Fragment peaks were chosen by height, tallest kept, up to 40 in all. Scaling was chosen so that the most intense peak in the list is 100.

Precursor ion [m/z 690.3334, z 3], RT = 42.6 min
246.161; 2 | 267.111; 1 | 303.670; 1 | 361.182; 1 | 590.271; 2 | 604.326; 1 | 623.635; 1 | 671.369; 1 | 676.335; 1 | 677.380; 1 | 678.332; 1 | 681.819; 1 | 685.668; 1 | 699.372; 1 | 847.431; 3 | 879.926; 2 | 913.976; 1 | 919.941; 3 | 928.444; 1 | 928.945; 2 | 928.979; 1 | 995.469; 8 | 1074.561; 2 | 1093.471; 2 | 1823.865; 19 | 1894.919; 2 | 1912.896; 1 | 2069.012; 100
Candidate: (cam)-RPPGYAFLDFEDSRDAR - toss-up
Measured neutral mass: 2067.978 Da
Assignments: precursor at 2069.01; b15 at 1823.87; y8 at 995.47; y16-NH3^2+ at 919.94; y2 at 246.16; y15^2+ at 879.93; y16^2+ isotope at 928.95; y9-NH3 at 1093.47; b9 at 1074.56; b16 at 1894.92; y16^2+ at 928.44; b6 at 699.37; y5 at 604.33; a6 at 671.37; y3 at 361.18

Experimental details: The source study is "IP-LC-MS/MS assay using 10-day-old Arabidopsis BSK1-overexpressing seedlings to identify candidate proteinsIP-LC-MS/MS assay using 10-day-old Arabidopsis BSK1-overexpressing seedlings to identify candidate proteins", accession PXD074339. The analysed material came from Arabidopsis thaliana. Seedling proteins extracted in sucrose/Tris buffer, anti-GFP magnetic bead immunoprecipitation, DTT reduction, iodoacetamide alkylation, trypsin digestion; Easy-nLC 1200 coupled to timsTOF Pro LC-MS/MS. Experimental condition: material: seedlings; time: 10 days; extract: anti-GFP immunoprecipitation. Cleaved with trypsin. Which instrument and fragmentation? timsTOF Pro and CID.